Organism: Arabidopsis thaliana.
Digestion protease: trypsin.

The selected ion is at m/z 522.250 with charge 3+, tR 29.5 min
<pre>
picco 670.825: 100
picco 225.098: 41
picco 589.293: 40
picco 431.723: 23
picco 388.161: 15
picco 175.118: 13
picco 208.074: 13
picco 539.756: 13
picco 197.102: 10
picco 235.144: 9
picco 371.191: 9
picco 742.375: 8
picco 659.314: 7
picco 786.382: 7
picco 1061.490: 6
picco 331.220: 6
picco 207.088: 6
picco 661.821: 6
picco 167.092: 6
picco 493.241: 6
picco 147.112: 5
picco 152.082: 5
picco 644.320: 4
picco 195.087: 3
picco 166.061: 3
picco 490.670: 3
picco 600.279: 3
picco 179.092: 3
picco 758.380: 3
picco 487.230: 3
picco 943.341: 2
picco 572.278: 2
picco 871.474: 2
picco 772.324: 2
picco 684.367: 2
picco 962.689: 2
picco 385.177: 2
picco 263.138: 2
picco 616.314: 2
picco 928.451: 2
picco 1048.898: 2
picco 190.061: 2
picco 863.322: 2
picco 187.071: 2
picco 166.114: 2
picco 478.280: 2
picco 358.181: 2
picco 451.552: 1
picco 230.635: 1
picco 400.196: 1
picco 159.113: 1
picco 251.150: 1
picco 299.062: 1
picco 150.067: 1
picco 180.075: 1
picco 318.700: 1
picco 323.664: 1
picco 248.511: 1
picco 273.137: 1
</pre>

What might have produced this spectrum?
SHYVTDSVSEERR (prob. 0.99)

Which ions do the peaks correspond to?
y2(2+) 166.114, y1 175.118, a2 197.102, b2-H2O 207.088, b2 225.098, y3(2+) 230.635, int(YV-CO) 235.144, int(YV) 263.138, y2 331.220, b3 388.161, int(HYV) 400.196, y7(2+) 431.723, b4 487.230, y12(3+) 493.241, y9(2+) 539.756, y4-NH3 572.278, y10(2+) 589.293, y5-NH3 659.314, y11-H2O(2+) 661.821, y11(2+) 670.825, y6-NH3 758.380, b7-H2O 772.324, y9-NH3 1061.490